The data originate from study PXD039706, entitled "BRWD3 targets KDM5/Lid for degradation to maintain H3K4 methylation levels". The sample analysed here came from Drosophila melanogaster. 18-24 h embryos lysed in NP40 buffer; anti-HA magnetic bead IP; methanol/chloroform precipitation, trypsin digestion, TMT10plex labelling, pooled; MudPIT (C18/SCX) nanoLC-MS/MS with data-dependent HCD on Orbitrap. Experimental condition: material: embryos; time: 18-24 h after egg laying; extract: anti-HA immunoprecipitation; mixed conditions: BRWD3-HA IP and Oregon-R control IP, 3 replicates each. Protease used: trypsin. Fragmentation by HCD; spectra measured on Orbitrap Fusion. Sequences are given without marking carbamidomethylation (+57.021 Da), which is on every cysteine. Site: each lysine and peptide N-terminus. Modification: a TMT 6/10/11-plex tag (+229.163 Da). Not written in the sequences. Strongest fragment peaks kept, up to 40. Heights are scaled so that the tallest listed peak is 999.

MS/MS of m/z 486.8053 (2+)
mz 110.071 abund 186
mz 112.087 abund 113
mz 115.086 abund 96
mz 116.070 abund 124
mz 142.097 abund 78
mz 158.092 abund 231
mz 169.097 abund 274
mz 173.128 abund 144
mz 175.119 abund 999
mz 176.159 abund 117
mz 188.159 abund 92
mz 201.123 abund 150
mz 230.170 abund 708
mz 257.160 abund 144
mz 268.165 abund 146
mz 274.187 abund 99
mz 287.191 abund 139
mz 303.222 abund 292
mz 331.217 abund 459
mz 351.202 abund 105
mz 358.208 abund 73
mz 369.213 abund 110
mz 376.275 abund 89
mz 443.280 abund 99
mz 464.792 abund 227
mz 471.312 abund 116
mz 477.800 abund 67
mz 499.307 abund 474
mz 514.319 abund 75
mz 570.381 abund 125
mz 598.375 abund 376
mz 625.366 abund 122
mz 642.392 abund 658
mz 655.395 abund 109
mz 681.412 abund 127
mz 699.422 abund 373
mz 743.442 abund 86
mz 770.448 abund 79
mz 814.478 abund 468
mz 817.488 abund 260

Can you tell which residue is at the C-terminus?
That is arginine (R).

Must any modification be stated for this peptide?
No reportable modification.

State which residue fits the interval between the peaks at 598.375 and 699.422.
Spacing 101.047 -> threonine (T), residue mass 101.048.

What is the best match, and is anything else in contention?
TPAVTVR
Confidence in the match: confident

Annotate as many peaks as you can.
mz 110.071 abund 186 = unassigned
mz 112.087 abund 113 = Imm-R-NH3
mz 115.086 abund 96 = unassigned
mz 116.070 abund 124 = unassigned
mz 142.097 abund 78 = unassigned
mz 158.092 abund 231 = y1-NH3
mz 169.097 abund 274 = int(PA)
mz 173.128 abund 144 = int(VT-CO)
mz 175.119 abund 999 = y1
mz 176.159 abund 117 = unassigned
mz 188.159 abund 92 = unassigned
mz 201.123 abund 150 = int(VT)
mz 230.170 abund 708 = tag ion
mz 257.160 abund 144 = y2-NH3
mz 268.165 abund 146 = int(PAV)
mz 274.187 abund 99 = y2
mz 287.191 abund 139 = unassigned
mz 303.222 abund 292 = a1
mz 331.217 abund 459 = b1
mz 351.202 abund 105 = unassigned
mz 358.208 abund 73 = y3-NH3
mz 369.213 abund 110 = int(PAVT)
mz 376.275 abund 89 = unassigned
mz 443.280 abund 99 = unassigned
mz 464.792 abund 227 = unassigned
mz 471.312 abund 116 = a3
mz 477.800 abund 67 = precursor-H2O++
mz 499.307 abund 474 = b3
mz 514.319 abund 75 = unassigned
mz 570.381 abund 125 = a4
mz 598.375 abund 376 = b4
mz 625.366 abund 122 = y6-NH3
mz 642.392 abund 658 = y6
mz 655.395 abund 109 = unassigned
mz 681.412 abund 127 = b5-H2O
mz 699.422 abund 373 = b5
mz 743.442 abund 86 = unassigned
mz 770.448 abund 79 = unassigned
mz 814.478 abund 468 = unassigned
mz 817.488 abund 260 = unassigned

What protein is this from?
Nucleosomal histone kinase 1 (ball, Q7KRY6), residues 589 to 595.

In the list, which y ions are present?
y1, y2 and y6.

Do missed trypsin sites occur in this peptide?
None were missed.